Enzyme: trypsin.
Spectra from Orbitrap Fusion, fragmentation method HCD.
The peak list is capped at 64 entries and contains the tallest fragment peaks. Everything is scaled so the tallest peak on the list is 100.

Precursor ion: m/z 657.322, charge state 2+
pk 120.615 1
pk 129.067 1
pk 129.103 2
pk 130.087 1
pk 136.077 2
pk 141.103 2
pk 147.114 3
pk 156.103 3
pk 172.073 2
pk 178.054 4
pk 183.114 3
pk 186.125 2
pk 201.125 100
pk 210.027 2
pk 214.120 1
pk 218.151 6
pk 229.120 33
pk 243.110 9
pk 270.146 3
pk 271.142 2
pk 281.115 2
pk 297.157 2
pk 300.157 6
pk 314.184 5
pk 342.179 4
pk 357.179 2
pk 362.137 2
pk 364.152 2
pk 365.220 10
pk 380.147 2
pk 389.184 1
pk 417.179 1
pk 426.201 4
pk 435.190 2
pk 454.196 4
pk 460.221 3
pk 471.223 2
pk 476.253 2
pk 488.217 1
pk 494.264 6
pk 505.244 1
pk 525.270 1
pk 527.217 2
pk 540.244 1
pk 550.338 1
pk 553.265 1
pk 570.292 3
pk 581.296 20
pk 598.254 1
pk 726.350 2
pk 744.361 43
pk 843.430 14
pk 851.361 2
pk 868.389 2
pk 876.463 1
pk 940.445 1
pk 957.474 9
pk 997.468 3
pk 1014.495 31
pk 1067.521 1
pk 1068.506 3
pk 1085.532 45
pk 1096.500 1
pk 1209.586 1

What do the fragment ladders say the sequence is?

Precursor m/z = 657.322, charge = 2+, neutral mass = 1312.629 Da.

y series, read from the C-terminus, starting from water plus a proton (19.018):
y1 147.114: +128.096 = K
y2 218.151: +71.037 = A
y3 365.220: +147.069 = F
y4 494.264: +129.044 = E
y5 581.296: +87.032 = S
y6 744.361: +163.065 = Y
y7 843.430: +99.069 = V
y8 957.474: +114.044 = N
y9 1014.495: +57.021 = G
y10 1085.532: +71.037 = A
From the last y ion to the whole peptide (MH+): 228.10 = a gap that could be D + L/I, or E + V, or M + P, or N + N

The b ladder begins at 1.007 (a proton) and is read from the N-terminus:
b2 229.120: +228.113 = a gap that could be D + L/I, or E + V, or M + P
b3 300.157: +71.037 = A
b4 357.179: +57.022 = G
b5 471.223: +114.044 = N
b6 570.292: +99.069 = V
b ion 1096.500: +526.208 = a stretch of undetermined residues
Remainder from the last b ion to MH+ minus water: 199.13 = a gap that could be A + K

The steps fix {228.113}AGNVYSEFAK, where a mass stands for residues that they leave open.

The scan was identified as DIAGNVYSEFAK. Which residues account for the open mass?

228.113: DI, 228.111 by calculation
The whole peptide comes to 1312.630 Da, against 1312.629 measured.

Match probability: 99%
Peak labels: 147.114 (y1 +K), 218.151 (y2 +A), 365.220 (y3 +F), 494.264 (y4 +E), 581.296 (y5 +S), 744.361 (y6 +Y), 843.430 (y7 +V), 957.474 (y8 +N), 1014.495 (y9 +G), 1085.532 (y10 +A), 229.120 (b2 +DI), 300.157 (b3 +A), 357.179 (b4 +G), 471.223 (b5 +N), 570.292 (b6 +V), 1096.500 (b10), 129.103 (y1-18), 130.087 (y1-17), 476.253 (y4-18), 726.350 (y6-18), 940.445 (y8-17), 997.468 (y9-17), 1067.521 (y10-18), 1068.506 (y10-17), 454.196 (b5-17), 553.265 (b6-17), 201.125 (a2), 129.067 (internal AG), 172.073 (internal GN), 186.125 (internal NV-28), 214.120 (internal NV), 243.110 (internal AGN), 271.142 (internal GNV), 342.179 (internal AGNV), 362.137 (internal YSE-18), 364.152 (internal SEF), 380.147 (internal YSE), 435.190 (internal SEFA), 527.217 (internal YSEF), 136.077 (Imm-Y)